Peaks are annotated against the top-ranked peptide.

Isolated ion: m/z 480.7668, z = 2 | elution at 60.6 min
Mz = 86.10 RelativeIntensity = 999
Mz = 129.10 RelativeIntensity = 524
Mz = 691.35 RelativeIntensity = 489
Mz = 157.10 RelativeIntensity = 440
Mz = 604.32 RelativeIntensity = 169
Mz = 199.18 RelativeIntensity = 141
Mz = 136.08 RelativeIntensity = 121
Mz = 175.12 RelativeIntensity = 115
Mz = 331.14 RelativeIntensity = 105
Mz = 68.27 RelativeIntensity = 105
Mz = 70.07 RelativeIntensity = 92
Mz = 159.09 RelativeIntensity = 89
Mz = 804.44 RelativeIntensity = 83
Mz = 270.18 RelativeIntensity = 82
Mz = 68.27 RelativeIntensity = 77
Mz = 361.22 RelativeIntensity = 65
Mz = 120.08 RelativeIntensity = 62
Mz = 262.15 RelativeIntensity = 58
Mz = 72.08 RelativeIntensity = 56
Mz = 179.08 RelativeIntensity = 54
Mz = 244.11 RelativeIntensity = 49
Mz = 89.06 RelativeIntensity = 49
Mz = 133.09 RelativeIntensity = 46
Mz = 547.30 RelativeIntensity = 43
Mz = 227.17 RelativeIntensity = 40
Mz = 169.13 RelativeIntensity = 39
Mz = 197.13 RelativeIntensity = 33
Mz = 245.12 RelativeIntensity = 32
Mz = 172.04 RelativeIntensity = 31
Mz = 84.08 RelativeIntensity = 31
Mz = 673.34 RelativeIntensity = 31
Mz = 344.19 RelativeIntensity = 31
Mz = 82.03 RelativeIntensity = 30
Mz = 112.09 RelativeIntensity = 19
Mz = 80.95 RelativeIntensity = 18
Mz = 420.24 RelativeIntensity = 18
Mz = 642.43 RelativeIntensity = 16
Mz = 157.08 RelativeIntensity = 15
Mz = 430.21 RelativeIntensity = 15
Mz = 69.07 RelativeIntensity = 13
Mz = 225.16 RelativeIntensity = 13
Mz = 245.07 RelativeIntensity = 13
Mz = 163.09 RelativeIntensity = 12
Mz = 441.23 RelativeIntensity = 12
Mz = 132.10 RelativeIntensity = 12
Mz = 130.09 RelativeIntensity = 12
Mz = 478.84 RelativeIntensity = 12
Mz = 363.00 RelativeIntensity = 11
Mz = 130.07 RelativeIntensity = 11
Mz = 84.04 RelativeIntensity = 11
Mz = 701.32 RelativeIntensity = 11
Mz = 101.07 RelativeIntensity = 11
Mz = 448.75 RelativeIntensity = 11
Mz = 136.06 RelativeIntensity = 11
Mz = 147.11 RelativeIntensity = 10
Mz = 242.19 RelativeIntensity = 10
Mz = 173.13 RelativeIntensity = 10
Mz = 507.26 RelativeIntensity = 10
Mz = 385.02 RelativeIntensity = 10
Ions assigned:
  175.12 y1
  262.15 y2
  361.22 y3
  547.30 y4
  604.32 y5
  691.35 y6
  804.44 y7
  157.10 b1
  270.18 b2
  245.12 y2-NH3
  344.19 y3-NH3
  673.34 y6-H2O
  129.10 a1
  242.19 a2
  244.11 int(GW)
  331.14 int(SGW)
  430.21 int(SGWV)
  72.08 V immonium
  86.10 L/I immonium
  112.09 R-NH3 immonium
  159.09 W immonium
Top hit: (carb)-LISGWVSR, high, 99%
Molecular formula: C43H69N13O12
Theoretical neutral mass: 959.5189 Da
From protein: Exportin-1 (XPO1, O14980)
Location: 758-765
Species: Homo sapiens
Neutral mass: 959.519 Da
Residues the ladder does not order: none

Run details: The sample analysed here came from Homo sapiens. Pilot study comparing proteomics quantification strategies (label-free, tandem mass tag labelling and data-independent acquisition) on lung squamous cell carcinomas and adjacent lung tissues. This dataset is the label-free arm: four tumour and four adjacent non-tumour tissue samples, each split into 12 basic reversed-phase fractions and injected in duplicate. Recorded for this sample: material: lung tissue; clinical group: lung squamous cell carcinoma tumor; method: label-free LC-MS/MS, Q Exactive, basic reversed-phase fractionation; fraction: bRPLC fraction 09. Digestion: trypsin. Fragmentation: HCD.